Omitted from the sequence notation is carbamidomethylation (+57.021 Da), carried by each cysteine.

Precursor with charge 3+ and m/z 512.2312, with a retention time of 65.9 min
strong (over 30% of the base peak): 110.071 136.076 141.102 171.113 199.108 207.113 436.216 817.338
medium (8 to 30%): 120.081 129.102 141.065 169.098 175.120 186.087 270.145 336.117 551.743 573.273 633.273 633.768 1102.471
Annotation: Y immonium (136.08); y4 (436.22); int(PA-CO) (141.10); y7 (817.34); b2 (199.11); a2 (171.11); H immonium (110.07); y1 (175.12); int(PA) (169.10); y10 (1102.47); b3 (270.15); y5 (573.27); y10²⁺ (551.74); y11²⁺ (633.27); int(YGD) (336.12)
Hits:
1) TPAYGDLDEHSSSR (very high)
PTMs: none | Elemental formula: C63H95N19O26 | Precursor mass error: +1.4 ppm | Matched intensity: 80% | Bond coverage: 7 of 13 | Source protein: Transcription elongation factor SPT5 (spt-5, Q21338) | Residues: 853-866 | Observed mass: 1533.672 Da

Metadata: Source organism: Caenorhabditis elegans. The sample: material: whole animals, neuronal proteins labelled by TurboID; genotype: pkc-1(nj3) loss of function; pan-neuronal TurboID; time: young adult; extract: streptavidin-enriched proteins, total peptides. Proteins were proteolysed with trypsin. Fragmentation by HCD; spectra measured on Q Exactive HF.